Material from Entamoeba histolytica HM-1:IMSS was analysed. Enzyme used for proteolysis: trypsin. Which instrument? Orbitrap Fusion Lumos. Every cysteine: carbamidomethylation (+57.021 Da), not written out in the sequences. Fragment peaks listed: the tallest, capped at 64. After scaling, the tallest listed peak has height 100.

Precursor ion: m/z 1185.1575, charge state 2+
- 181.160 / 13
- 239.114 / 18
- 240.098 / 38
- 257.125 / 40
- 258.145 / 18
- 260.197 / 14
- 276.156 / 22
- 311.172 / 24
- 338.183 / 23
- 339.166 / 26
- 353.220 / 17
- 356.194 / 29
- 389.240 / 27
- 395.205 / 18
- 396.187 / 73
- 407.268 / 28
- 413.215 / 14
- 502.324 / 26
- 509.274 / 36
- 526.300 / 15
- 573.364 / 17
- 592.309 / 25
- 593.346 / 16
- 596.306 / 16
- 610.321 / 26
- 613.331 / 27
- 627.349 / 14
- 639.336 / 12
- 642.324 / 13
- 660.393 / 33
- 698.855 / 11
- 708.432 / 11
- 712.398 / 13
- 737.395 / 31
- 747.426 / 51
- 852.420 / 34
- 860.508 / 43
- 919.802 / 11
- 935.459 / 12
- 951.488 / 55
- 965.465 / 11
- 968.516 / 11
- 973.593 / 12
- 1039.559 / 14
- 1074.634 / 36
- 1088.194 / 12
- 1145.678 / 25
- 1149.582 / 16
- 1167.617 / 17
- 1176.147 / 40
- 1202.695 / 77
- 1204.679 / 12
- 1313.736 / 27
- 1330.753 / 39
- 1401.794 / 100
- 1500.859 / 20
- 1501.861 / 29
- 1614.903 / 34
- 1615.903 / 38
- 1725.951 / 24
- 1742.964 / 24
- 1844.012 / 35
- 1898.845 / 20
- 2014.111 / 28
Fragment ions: y(2) at 276.156 | y(3) at 389.240 | y(4) at 502.324 | y(5) at 573.364 | y(6) at 660.393 | y(7) at 747.426 | y(8) at 860.508 | y(9) at 973.593 | y(10) at 1074.634 | y(11) at 1145.678 | y(12) at 1202.695 | y(13) at 1330.753 | y(14) at 1401.794 | y(15) at 1500.859 | y(16) at 1614.903 | y(17) at 1742.964 | y(18) at 1844.012 | y(20) at 2014.111 | b(2) at 257.125 | b(3) at 356.194 | b(4) at 413.215 | b(5) at 526.300 | b(6) at 627.349 | b(9) at 968.516 | b(10) at 1039.559 | b(11) at 1167.617 | y(2)-H2O at 258.145 | y(12)-NH3^2+ at 593.346 | y(13)-NH3 at 1313.736 | y(17)-NH3 at 1725.951 | b(2)-H2O at 239.114 | b(2)-NH3 at 240.098 | b(3)-H2O at 338.183 | b(3)-NH3 at 339.166 | b(4)-H2O at 395.205 | b(4)-NH3 at 396.187 | b(5)-NH3 at 509.274 | b(6)-NH3 at 610.321 | b(7)-H2O at 737.395 | b(8)-NH3 at 852.420 | b(9)-NH3 at 951.488 | precursor-H2O^2+ at 1176.147 | y(15) iso1 at 1501.861 | y(16) iso1 at 1615.903
Candidate sequences:
#1 QQVGLTQNVAQGATILSSALLEK, very strong, 99%
Mods: none
Molecular formula: C102H177N29O35
Mass error: +1.8 ppm
Backbone bonds with an ion: 20 of 22
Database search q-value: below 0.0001
Measured neutral mass: 2368.300 Da
Stretches of unproven order: E22-K23